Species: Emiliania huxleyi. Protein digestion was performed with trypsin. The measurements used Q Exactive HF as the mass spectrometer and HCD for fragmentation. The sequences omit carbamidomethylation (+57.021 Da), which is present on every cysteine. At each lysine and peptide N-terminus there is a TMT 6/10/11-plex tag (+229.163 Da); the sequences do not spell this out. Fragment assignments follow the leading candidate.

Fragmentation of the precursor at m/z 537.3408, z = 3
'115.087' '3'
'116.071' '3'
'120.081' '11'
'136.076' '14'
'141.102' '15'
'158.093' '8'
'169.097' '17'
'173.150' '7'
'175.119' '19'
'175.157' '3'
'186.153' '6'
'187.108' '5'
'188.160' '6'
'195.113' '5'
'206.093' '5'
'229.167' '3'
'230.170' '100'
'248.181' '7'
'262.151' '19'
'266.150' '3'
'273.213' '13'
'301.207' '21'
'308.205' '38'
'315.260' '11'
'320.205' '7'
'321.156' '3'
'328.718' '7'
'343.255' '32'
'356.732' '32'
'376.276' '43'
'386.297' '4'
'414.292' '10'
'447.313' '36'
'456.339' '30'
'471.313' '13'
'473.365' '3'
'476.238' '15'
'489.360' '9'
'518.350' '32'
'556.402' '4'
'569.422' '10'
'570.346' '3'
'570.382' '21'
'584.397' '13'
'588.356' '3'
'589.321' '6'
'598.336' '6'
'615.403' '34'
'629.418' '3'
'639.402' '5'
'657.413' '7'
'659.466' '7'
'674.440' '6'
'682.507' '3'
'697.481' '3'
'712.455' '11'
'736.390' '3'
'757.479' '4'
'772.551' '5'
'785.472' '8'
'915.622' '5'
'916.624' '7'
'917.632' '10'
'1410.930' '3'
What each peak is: y1 at 376.276, y2 at 447.313, y3 at 518.350, y4 at 615.403, y4++ at 308.205, y5 at 712.455, y5++ at 356.732, b1 at 343.255, b2 at 456.339, b3 at 570.382, b4 at 657.413, b5 at 785.472, b4-H2O at 639.402, a1 at 315.260, a4 at 629.418, a5 at 757.479, int(PA-CO) at 141.102, int(PA) at 169.097, int(PP) at 195.113, int(PPA) at 266.150, cleaved tag at 230.170
Candidates: {"LLNSQLPPAAK": "99%"}
Mods: only the fixed ones
Monoisotopic mass: 1608.9969 Da
Precursor error: +2.3 ppm
Matched intensity: 60%
Backbone bonds with an ion: 10 of 10
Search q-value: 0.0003
Order not fixed by the main ion series: none